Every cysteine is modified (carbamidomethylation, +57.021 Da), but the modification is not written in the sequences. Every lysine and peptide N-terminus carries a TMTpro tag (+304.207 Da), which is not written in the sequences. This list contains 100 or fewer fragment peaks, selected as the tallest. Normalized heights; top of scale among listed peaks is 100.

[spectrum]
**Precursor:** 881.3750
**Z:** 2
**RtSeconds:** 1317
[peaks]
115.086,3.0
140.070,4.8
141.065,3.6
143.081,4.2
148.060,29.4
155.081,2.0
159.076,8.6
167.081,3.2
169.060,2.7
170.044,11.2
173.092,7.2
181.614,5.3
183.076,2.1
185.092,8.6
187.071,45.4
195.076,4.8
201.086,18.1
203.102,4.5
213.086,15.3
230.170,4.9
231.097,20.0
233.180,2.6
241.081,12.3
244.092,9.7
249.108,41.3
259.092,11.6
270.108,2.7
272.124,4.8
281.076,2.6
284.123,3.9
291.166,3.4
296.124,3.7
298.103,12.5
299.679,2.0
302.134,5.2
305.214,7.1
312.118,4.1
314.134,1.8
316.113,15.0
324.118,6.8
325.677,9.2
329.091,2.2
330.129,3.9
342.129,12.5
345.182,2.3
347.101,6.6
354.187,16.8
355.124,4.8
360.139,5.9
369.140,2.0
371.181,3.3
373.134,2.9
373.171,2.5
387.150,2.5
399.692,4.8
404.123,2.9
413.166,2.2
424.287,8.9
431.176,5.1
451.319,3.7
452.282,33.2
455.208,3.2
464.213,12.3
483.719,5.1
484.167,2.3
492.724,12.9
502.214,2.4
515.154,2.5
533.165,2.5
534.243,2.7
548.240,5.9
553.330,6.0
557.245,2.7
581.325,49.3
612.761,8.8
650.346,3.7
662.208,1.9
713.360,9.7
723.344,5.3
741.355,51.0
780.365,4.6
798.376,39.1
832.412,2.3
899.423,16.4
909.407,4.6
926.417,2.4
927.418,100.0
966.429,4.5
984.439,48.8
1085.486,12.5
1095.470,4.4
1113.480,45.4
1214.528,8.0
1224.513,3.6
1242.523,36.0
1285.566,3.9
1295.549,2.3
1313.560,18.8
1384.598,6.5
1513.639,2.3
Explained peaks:
m/z 148.060: y1
m/z 249.108: y2
m/z 452.282: b1
m/z 581.325: b2
m/z 741.355: b3
m/z 798.376: b4
m/z 927.418: b5
m/z 984.439: b6
m/z 1113.480: b7
m/z 1242.523: b8
m/z 1313.560: b9
m/z 1384.598: b10
m/z 1513.639: b11
m/z 231.097: y2-H2O
m/z 360.139: y3-H2O
m/z 431.176: y4-H2O
m/z 502.214: y5-H2O
m/z 723.344: b3-H2O
m/z 780.365: b4-H2O
m/z 909.407: b5-H2O
m/z 966.429: b6-H2O
m/z 1095.470: b7-H2O
m/z 1224.513: b8-H2O
m/z 1295.549: b9-H2O
m/z 424.287: a1
m/z 553.330: a2
m/z 713.360: a3
m/z 899.423: a5
m/z 1085.486: a7
m/z 1214.528: a8
m/z 1285.566: a9
m/z 115.086: internal AA-CO
m/z 143.081: internal AA
m/z 159.076: internal GE-CO
m/z 169.060: internal GE-H2O
m/z 173.092: internal EA-CO
m/z 183.076: internal EA-H2O
m/z 187.071: internal GE
m/z 201.086: internal EA
m/z 241.081: internal EE-H2O
m/z 244.092: internal GEG
m/z 259.092: internal EE
m/z 272.124: internal EAA
m/z 284.123: internal AET-H2O
m/z 298.103: internal EGE-H2O
m/z 302.134: internal AET
m/z 312.118: internal EEA-H2O
m/z 316.113: internal EGE
m/z 329.091: internal ECG-H2O
m/z 330.129: internal EEA
m/z 347.101: internal ECG
m/z 373.134: internal GEGE
m/z 373.171: internal AAET
m/z 387.150: internal GEEA
m/z 404.123: internal CGEG
m/z 305.214: tag ion
Leading candidate: FECGEGEEAAETE
P(correct): 99%
Chemical formula: C66[13C]7H109N15[15N]2O31S; Calculated mass: 1760.7372 Da; Error: -1.0 ppm; Backbone bonds with an ion: 12 of 12; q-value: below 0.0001; From protein: Elongation factor Ts, mitochondrial (TSFM, P43897); Residues whose order the peaks leave open: none

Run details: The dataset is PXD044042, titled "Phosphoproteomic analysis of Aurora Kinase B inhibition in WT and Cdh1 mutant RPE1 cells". The sample comes from Homo sapiens. Urea lysis, reduction/alkylation, LysC/trypsin digestion, TMT16 labelling, pooling, Fe-NTA phosphopeptide enrichment, StageTip desalting; hrMS2 on Orbitrap Eclipse (flow-through fractionated by basic reverse phase for RTS-SPS-MS3). The sample: strain: RPE1; material: cells; tmt mix: wild type and Cdh1 mutant, barasertib and untreated. The protein sample was treated with trypsin for digestion. Instrument: Orbitrap Eclipse, HCD.